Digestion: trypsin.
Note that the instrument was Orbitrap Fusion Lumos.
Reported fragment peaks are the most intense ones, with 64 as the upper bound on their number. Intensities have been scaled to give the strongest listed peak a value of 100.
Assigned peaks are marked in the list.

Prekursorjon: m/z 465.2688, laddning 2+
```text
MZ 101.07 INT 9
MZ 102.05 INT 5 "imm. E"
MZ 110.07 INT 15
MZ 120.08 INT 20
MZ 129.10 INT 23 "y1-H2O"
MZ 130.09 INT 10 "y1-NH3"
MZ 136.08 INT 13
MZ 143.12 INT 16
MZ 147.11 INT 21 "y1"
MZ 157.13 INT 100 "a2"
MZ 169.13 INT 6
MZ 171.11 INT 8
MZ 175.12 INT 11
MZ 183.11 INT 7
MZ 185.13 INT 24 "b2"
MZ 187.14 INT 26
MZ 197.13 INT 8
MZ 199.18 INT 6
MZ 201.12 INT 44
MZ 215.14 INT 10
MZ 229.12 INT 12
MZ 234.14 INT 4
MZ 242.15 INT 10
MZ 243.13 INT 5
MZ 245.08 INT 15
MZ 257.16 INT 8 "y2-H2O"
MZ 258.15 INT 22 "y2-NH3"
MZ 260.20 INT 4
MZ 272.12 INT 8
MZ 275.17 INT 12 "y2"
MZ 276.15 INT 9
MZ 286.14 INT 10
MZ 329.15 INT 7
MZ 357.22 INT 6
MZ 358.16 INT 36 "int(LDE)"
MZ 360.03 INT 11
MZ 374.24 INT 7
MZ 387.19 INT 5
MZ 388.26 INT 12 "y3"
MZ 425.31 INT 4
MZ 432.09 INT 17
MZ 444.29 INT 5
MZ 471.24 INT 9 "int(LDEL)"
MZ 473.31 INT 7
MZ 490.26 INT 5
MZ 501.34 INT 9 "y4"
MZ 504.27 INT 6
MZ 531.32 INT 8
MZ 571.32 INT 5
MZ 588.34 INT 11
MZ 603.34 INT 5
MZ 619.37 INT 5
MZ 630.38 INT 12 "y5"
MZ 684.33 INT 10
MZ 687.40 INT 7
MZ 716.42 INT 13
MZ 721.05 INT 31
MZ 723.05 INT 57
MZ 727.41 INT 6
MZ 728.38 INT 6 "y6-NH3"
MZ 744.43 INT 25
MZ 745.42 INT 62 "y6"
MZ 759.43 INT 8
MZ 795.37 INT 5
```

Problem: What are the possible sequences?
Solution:
  ALDELLQK 99%
Probable co-eluting peptide: ALGVDVNLK [z=2] - b3 242.15, y2 260.20, y3 374.24, y4 473.31, y5 588.34, y6 687.40, y7 744.43